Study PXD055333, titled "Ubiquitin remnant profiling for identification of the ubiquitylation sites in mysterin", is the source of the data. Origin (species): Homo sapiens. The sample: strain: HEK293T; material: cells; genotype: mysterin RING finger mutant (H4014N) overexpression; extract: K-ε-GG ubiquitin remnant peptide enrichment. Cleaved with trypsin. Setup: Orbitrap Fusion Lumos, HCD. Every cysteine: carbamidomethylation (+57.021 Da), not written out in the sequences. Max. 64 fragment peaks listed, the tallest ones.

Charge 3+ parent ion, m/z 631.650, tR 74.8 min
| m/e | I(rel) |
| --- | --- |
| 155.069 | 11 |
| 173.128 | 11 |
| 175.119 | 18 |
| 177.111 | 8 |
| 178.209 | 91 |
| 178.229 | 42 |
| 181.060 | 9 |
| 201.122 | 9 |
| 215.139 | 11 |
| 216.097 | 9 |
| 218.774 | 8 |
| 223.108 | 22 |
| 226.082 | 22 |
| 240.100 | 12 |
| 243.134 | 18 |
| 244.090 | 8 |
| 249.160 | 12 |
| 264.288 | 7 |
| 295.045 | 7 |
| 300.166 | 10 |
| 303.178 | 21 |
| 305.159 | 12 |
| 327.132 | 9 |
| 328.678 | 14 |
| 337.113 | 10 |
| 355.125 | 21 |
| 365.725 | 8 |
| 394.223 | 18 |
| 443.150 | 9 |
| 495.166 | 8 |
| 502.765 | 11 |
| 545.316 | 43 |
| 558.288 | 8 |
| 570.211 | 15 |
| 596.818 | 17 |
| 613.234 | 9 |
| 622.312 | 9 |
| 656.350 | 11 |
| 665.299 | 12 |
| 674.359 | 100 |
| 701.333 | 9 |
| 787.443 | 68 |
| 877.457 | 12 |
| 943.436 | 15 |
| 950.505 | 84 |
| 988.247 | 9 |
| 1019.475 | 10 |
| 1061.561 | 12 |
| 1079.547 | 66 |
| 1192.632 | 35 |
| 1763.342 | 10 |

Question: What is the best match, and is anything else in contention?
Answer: {"ENEQSLLEYLEK[GG]QR": 0.99}

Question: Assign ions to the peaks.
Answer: y1 at 175.12; y2 at 303.18; y3 at 545.32; y4 at 674.36; y5 at 787.44; y5++ at 394.22; y6 at 950.51; y7 at 1079.55; y8 at 1192.63; y8++ at 596.82; b2 at 244.09; b8 at 943.44; y4-H2O at 656.35; y4-H2O++ at 328.68; b2-H2O at 226.08; b3-H2O at 355.13; b5-H2O at 570.21; a2 at 216.10; int SL-CO at 173.13; int SL at 201.12; int LE-CO at 215.14; int LE at 243.13

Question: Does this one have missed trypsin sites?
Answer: Missed sites: 0.